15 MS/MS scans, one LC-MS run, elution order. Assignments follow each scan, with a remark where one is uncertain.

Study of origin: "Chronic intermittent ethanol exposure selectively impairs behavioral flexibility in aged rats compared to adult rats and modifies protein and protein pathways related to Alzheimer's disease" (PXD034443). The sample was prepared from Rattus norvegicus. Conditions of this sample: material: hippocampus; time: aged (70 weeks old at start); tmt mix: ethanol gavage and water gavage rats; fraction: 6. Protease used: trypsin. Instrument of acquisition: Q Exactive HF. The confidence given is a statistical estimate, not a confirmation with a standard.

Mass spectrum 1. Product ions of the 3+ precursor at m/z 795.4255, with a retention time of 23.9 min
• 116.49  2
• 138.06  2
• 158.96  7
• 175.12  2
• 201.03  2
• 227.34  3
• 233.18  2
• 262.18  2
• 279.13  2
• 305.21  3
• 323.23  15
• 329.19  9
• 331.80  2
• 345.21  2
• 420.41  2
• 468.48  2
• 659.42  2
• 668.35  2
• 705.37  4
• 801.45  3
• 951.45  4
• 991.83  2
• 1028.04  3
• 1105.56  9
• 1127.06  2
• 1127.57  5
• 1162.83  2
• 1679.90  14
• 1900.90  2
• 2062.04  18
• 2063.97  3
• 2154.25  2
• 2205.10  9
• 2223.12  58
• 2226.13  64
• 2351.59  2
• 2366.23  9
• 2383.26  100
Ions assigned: no ion series assigned
Candidate: no reliable match

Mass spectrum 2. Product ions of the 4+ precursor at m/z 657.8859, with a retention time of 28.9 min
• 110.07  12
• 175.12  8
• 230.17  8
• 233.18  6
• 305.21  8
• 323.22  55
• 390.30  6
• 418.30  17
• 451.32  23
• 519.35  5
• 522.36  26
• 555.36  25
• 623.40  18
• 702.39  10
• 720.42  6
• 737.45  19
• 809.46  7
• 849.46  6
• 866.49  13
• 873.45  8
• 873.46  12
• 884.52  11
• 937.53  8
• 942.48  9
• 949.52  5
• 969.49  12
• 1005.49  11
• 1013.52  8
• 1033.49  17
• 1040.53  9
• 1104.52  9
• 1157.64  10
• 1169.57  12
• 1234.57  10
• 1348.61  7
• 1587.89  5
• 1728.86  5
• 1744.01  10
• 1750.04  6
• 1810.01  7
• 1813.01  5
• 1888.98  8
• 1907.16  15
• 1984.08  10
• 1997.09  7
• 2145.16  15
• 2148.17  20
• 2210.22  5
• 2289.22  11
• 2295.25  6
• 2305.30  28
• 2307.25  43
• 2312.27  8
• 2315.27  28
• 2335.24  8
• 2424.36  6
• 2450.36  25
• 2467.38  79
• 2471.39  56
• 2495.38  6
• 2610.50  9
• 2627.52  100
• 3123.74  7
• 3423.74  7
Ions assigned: no ion series assigned
Candidate: no confident match

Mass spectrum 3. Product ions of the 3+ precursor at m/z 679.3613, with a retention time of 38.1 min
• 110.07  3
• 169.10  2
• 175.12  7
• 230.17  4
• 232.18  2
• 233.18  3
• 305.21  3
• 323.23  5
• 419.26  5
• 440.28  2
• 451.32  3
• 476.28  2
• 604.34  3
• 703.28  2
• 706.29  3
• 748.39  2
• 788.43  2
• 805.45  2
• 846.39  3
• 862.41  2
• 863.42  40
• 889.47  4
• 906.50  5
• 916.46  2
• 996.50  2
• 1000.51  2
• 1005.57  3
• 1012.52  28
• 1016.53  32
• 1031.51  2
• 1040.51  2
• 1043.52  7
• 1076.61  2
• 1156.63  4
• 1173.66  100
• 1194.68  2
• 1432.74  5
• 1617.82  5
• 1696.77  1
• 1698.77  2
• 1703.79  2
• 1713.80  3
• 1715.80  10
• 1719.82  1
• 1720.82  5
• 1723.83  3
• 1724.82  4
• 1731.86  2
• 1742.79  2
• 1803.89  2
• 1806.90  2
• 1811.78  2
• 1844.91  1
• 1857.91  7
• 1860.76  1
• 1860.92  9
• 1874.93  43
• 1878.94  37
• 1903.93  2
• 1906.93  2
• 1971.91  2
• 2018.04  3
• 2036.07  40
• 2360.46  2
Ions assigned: no ion series assigned
Candidate: no reliable match

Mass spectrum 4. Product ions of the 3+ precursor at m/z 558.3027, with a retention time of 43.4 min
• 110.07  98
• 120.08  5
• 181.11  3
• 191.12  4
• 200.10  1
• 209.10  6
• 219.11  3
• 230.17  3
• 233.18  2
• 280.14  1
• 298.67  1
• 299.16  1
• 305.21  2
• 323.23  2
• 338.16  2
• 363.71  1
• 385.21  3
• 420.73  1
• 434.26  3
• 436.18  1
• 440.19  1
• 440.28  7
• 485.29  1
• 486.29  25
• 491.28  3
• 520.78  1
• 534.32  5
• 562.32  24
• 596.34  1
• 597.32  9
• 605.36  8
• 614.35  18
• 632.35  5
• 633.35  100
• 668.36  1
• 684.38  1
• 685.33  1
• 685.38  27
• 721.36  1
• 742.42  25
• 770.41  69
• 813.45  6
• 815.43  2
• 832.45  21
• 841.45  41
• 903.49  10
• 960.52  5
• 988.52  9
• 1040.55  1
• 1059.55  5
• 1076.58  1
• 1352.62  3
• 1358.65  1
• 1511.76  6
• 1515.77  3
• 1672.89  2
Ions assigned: no ion series assigned
Candidate: no reliable match

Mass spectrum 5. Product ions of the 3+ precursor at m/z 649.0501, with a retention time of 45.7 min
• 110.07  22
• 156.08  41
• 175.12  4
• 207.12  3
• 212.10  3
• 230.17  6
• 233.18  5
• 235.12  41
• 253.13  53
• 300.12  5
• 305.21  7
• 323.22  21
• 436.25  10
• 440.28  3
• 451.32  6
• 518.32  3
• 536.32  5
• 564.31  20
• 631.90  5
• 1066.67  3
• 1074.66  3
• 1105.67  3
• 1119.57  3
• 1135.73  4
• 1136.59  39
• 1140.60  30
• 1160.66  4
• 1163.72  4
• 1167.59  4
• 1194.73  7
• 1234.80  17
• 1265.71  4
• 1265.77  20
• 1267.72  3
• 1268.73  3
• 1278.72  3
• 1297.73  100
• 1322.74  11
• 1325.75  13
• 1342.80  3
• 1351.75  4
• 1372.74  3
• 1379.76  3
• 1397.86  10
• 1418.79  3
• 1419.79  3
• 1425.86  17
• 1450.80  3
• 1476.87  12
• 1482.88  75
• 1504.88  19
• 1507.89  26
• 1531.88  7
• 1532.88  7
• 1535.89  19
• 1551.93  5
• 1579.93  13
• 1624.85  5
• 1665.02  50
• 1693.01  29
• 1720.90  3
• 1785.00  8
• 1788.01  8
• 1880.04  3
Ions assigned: no ion series assigned
Candidate: unassigned

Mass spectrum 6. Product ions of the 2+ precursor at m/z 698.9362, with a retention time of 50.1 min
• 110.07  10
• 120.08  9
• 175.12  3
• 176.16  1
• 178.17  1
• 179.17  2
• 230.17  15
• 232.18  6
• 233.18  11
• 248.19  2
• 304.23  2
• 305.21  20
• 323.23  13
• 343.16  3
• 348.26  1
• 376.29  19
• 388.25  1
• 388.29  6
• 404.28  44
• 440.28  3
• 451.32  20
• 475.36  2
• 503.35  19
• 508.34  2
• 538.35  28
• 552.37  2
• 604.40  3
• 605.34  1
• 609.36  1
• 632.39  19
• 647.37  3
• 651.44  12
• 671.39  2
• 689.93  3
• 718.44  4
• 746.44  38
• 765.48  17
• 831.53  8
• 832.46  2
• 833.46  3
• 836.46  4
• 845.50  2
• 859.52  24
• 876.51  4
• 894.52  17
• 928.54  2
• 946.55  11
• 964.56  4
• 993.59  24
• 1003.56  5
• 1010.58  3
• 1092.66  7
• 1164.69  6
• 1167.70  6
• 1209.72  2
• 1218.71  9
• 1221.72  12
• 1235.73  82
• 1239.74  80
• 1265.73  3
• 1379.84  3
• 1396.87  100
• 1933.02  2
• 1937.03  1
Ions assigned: 451.32 y1 +K[TMTpro]; 538.35 y2 +S; 651.44 y3 +I; 765.48 y4 +N; 894.52 y5 +E; 993.59 y6 +V; 404.28 b1 +[TMTpro]-V; 503.35 b2 +V; 632.39 b3 +E; 746.44 b4 +N; 859.52 b5 +I; 946.55 b6 +S; 876.51 y5-H2O; 928.54 b6-H2O; 376.29 a1; 475.36 a2; 604.40 a3; 718.44 a4; 831.53 a5; 689.93 parent-H2O++; 1396.87 parent; 343.16 internal VEN; 305.21 cleaved tag
Candidate: [TMTpro]-VVENISK[TMTpro] (90%)
Formula: C50[13C]14H111N11[15N]4O18; Error: -0.3 ppm; Bonds covered: 6 of 6; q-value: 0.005; Residues the ladder does not order: none

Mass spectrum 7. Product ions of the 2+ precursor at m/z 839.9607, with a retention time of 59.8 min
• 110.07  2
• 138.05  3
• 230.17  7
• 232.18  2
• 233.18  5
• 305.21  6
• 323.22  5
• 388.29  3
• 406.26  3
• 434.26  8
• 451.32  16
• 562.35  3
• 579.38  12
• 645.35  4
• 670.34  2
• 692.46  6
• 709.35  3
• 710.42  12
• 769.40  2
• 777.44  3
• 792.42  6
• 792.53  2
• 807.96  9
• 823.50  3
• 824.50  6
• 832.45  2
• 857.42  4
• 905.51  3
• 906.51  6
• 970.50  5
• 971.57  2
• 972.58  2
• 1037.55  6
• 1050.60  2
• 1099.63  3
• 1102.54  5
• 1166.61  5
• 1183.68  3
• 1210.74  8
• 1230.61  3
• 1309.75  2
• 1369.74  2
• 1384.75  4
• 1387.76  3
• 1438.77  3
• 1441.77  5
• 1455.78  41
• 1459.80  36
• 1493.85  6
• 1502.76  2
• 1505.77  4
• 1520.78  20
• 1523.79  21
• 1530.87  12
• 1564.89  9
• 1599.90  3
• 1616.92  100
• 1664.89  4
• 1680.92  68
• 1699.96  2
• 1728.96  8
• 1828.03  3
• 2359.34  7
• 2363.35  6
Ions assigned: 451.32 y1 +K[TMTpro]; 579.38 y2 +Q; 710.42 y3 +M; 823.50 y4 +L; 434.26 b1 +[TMTpro]-E; 709.35 b3 +M[Oxidation]Q; 562.35 y2-NH3; 645.35 b3-CH4SO; 792.42 b4-CH4SO; 905.51 b5-CH4SO; 406.26 a1; 807.96 parent-CH4SO++; 305.21 cleaved tag
Candidate: [TMTpro]-EM[Oxidation]QFLMQK[TMTpro] (90%)
Formula: C62[13C]14H125N13[15N]4O20S2; Error: -0.6 ppm; Bonds covered: 6 of 7; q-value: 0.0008; Residues the ladder does not order: M2-Q3

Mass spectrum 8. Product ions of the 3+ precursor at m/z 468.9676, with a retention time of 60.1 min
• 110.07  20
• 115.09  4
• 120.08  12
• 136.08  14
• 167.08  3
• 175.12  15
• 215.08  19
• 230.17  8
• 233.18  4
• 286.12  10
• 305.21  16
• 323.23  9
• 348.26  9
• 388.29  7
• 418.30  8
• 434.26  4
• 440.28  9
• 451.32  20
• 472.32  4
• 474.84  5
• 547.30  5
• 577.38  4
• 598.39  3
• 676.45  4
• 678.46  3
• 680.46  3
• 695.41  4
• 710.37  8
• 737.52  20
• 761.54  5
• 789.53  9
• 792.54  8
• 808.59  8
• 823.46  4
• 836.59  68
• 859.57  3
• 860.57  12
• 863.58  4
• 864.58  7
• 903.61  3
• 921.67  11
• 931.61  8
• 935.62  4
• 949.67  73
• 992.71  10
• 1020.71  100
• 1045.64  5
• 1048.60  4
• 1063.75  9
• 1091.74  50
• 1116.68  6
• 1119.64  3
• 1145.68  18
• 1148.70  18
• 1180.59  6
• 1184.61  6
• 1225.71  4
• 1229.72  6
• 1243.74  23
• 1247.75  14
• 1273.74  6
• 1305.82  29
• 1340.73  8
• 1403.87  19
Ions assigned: no ion series assigned
Candidate: none found

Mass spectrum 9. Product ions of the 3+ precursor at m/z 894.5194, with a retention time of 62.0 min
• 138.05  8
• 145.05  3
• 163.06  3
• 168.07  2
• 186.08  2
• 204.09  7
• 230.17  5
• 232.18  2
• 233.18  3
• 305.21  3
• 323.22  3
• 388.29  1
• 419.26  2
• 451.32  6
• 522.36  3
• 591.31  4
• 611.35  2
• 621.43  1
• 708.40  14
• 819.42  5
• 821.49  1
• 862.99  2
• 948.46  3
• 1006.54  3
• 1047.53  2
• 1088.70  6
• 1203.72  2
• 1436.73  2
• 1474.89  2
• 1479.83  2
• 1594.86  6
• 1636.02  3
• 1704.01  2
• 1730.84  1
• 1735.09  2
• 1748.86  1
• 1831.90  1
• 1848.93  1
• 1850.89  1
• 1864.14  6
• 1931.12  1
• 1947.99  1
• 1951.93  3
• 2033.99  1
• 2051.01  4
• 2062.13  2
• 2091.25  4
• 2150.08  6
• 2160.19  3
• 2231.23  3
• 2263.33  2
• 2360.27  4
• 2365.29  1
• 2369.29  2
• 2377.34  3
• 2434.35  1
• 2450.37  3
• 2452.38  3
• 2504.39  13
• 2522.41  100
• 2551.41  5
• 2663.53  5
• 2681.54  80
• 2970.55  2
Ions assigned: no ion series assigned
Candidate: unassigned

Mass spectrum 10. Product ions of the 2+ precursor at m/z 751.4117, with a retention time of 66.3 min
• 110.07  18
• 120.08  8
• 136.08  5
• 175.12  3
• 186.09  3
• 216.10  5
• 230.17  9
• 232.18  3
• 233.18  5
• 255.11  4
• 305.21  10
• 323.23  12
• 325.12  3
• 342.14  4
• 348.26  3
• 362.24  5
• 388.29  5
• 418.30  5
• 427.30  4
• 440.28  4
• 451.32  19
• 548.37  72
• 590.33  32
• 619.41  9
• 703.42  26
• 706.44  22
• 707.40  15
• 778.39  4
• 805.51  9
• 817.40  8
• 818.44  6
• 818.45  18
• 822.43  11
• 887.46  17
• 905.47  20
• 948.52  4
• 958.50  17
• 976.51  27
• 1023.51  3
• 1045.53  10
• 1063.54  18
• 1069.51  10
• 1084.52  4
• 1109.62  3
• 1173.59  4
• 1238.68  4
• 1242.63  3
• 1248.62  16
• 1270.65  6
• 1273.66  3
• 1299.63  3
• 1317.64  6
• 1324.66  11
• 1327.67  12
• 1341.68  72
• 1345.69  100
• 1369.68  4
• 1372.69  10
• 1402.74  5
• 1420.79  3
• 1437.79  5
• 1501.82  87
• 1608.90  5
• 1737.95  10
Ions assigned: no ion series assigned
Candidate: unknown

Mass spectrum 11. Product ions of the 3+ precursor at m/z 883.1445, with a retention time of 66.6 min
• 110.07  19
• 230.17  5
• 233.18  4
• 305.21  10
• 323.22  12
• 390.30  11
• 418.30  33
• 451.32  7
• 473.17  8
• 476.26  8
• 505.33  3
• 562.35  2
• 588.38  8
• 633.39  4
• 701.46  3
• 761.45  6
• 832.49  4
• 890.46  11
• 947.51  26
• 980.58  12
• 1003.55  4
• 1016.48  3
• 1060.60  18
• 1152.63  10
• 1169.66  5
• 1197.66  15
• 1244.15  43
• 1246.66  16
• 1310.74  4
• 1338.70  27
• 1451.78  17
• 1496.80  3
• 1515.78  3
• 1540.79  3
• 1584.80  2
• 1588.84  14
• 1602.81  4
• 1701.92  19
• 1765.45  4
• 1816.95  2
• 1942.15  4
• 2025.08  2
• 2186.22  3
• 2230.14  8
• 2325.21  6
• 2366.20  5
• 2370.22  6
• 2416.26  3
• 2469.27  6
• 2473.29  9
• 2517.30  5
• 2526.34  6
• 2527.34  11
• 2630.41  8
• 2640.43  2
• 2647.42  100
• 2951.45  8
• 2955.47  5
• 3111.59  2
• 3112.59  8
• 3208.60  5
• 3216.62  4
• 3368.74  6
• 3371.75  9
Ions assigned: no ion series assigned
Candidate: unknown

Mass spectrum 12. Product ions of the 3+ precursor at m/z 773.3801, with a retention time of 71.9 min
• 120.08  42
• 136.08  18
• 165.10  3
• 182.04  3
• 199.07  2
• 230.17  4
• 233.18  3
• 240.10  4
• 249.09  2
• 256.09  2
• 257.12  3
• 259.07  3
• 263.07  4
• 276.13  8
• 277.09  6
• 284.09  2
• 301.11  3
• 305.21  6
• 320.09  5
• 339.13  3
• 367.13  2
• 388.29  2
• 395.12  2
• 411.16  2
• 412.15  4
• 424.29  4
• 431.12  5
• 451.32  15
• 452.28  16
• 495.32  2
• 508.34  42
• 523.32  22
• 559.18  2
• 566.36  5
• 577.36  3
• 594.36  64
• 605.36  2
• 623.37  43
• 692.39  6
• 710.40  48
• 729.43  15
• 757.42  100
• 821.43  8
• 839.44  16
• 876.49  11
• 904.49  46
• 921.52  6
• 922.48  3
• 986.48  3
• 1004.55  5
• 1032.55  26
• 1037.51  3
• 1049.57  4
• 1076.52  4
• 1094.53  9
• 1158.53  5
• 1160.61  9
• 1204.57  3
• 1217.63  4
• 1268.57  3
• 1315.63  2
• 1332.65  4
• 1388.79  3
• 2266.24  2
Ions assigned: no ion series assigned
Candidate: none found

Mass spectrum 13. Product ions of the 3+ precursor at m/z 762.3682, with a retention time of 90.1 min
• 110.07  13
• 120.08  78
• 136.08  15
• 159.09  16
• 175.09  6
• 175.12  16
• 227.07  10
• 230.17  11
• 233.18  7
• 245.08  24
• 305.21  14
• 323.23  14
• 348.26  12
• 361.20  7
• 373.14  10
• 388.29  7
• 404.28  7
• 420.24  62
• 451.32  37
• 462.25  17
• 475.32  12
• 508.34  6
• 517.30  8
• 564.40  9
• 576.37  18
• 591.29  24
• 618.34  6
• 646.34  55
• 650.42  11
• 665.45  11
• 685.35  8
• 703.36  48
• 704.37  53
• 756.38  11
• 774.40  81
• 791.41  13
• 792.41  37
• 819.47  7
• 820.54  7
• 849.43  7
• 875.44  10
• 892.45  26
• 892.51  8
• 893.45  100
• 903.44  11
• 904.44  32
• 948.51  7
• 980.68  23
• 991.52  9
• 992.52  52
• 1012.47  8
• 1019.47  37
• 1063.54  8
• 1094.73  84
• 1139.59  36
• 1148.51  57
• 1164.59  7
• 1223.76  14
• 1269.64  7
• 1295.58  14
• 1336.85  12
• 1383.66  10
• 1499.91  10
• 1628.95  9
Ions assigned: 175.12 y1 +R; 361.20 y2 +W; 462.25 y3 +T; 591.29 y4 +E; 704.37 y5 +I; 791.41 y6 +S; 892.45 y7 +T; 991.52 y8 +V; 420.24 b1 +[TMTpro]-D; 517.30 b2 +P; 646.34 b3 +E; 703.36 b4 +G; 774.40 b5 +A; 903.44 b6 +E; 685.35 b4-H2O; 756.38 b5-H2O; 618.34 a3; 875.44 a6; 373.14 internal GAED; 120.08 imm. F; 159.09 imm. W; 305.21 cleaved tag
Candidate: [TMTpro]-DPEGAEDEFVTSIETWR (99%)
Formula: C94[13C]7H150N22[15N]2O36; Error: +0.3 ppm; Bonds covered: 14 of 16; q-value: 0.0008; Residues the ladder does not order: D7-F9

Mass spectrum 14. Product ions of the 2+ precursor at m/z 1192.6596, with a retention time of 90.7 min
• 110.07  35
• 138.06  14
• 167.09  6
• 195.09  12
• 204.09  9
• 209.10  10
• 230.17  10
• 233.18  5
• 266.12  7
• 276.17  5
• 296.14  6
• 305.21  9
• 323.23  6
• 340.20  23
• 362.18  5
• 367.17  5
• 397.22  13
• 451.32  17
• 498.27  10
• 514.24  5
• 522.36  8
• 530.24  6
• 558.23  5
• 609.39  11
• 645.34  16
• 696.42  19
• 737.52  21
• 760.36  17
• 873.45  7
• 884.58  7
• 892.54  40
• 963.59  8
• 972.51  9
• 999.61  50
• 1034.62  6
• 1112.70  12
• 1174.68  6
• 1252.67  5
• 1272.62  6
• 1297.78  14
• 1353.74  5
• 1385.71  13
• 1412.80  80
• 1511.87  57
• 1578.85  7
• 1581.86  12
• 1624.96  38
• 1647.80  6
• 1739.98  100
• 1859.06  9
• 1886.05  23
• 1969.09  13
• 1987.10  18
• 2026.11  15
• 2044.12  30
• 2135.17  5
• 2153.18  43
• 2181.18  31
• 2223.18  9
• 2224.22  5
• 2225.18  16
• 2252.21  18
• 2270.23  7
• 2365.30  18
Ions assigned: no ion series assigned
Candidate: no reliable match

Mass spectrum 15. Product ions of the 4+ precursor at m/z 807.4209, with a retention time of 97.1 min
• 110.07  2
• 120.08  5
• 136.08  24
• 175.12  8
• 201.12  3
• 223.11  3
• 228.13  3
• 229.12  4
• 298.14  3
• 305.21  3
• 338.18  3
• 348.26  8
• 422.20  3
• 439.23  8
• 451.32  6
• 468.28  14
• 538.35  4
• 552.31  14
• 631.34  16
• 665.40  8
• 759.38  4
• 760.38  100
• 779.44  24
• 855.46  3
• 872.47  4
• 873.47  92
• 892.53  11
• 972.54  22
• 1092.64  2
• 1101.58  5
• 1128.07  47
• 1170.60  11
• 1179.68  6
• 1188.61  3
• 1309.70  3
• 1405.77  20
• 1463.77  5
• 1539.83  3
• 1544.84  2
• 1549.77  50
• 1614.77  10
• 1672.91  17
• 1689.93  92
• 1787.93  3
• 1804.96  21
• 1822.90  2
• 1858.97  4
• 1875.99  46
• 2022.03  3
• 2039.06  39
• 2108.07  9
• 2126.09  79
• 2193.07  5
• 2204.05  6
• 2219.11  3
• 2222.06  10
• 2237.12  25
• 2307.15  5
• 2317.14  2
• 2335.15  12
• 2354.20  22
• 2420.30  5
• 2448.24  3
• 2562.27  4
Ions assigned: 175.12 y1 +R; 338.18 y2 +Y; 439.23 y3 +T; 552.31 y4 +I; 665.40 y5 +L; 779.44 y6 +N; 892.53 y7 +L; 1092.64 y9 +SL; 1179.68 y10 +S; 1405.77 y12 +PE; 1689.93 y14 +QR; 1804.96 y15 +D; 1875.99 y16 +A; 2039.06 y17 +Y; 2126.09 y18 +S; 1128.07 y19++ +E; 2354.20 y20 +V; 468.28 b1 +[TMTpro]-Y; 631.34 b2 +Y; 760.38 b3 +E; 873.47 b4 +L; 972.54 b5 +V; 1101.58 b6 +E; 1188.61 b7 +S; 2222.06 b16; 2335.15 b17 +L; 2448.24 b18 +L; 2562.27 b19 +N; 422.20 y3-NH3; 1544.84 y13-NH3; 1672.91 y14-NH3; 1787.93 y15-NH3; 1858.97 y16-NH3; 2022.03 y17-NH3; 2108.07 y18-H2O; 2237.12 y19-H2O; 855.46 b4-H2O; 1170.60 b7-H2O; 2204.05 b16-H2O; 2317.14 b17-H2O; 2307.15 a17; 201.12 internal SL; 228.13 internal LN; 229.12 internal VE; 136.08 imm. Y; 305.21 cleaved tag
Candidate: [TMTpro]-YYELVESYADQRPESSLLNLITYR (99%)
Formula: C140[13C]7H225N33[15N]2O46; Error: +0.8 ppm; Bonds covered: 21 of 23; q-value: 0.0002; Residues the ladder does not order: Q11-R12, P13-E14